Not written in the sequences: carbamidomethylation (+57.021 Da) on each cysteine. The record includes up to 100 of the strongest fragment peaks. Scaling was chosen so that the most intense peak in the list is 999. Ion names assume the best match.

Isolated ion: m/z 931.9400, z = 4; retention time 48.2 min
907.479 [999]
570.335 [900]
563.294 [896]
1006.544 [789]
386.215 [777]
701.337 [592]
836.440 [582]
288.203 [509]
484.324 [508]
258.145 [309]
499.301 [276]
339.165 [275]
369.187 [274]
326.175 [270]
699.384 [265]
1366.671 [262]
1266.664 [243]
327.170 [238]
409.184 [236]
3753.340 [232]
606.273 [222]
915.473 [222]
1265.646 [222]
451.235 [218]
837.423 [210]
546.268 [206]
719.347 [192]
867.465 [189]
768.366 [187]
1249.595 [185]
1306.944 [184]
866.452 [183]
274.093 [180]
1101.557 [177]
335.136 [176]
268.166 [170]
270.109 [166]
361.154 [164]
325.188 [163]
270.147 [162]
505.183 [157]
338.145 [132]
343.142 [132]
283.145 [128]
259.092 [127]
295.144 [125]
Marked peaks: 386.215 [y3 +PNR], 499.301 [y4 +L], 570.335 [y5 +A], 699.384 [y6 +E], 836.440 [y7 +H], 907.479 [y8 +A], 1006.544 [y9 +V], 1265.646 [y11 +CV], 1366.671 [y12 +T], 606.273 [b5], 719.347 [b6 +I], 369.187 [y3-17], 701.337 [b6-18], 915.473 [b8-18], 283.145 [a2], 259.092 [int. EE], 325.188 [int. LPN], 338.145 [int. AHE], 343.142 [int. TCV-18], 361.154 [int. TCV], 409.184 [int. AHEA]
Peptide: YFAHSILTVSEEEWN[Deamidated]TGETYTCVVAHEALPNR (low, 50%); alternatively YFAHSILTVSEEEWNTGETYTCVVAHEALPNR via the M+1 peak (very low, 35%)
Deamidation and a 13C precursor both add about 1 Da.
From protein: Immunoglobulin heavy constant mu (IGHM, P01871)
Taxon: Homo sapiens
Observed mass: 3723.731 Da

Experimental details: Organism of origin: Homo sapiens. Conditions of this sample: material: urinary exosomes. Protease: trypsin. Tandem mass spectra were obtained by HCD.